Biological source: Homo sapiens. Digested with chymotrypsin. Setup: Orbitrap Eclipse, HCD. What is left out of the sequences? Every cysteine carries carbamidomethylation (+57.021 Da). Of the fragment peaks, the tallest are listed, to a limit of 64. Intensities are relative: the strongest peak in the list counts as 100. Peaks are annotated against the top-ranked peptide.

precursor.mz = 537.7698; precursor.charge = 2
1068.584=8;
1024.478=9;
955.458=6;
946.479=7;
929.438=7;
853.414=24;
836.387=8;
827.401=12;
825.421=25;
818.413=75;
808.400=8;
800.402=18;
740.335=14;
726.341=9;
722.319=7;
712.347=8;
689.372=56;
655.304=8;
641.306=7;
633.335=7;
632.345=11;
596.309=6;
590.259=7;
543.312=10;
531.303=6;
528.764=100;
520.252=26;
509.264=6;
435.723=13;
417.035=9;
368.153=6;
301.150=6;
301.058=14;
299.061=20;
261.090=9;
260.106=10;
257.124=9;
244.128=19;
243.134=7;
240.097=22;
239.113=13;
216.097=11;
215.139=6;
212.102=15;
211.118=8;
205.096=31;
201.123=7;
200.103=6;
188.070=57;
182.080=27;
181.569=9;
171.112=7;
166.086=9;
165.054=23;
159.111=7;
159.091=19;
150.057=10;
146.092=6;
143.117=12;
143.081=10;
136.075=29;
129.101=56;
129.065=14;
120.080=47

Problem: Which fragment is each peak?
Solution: 205.096 [y1]; 531.303 [y4]; 632.345 [y5]; 689.372 [y6]; 818.413 [y7]; 946.479 [y8]; 257.124 [b2]; 435.723 [b8++]; 800.402 [y7-H2O]; 929.438 [y8-NH3]; 239.113 [b2-H2O]; 240.097 [b2-NH3]; 368.153 [b3-H2O]; 740.335 [b7-NH3]; 853.414 [b8-NH3]; 528.764 [precursor-H2O++]; 159.091 [Imm-W]

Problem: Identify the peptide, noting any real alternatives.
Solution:
- QQEGTRGLW [confident, 99%]

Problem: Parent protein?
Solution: Kidney mitochondrial carrier protein 1 (SLC25A30, Q5SVS4), residues 154 to 162 (not unique: other genes encoding it, 1).

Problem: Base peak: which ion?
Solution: At m/z 528.764 the ion is precursor-H2O++, which denotes the whole peptide after loss of water.

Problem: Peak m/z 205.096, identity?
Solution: Peak m/z 205.096 -> y1: the last residue (W), charge 1+.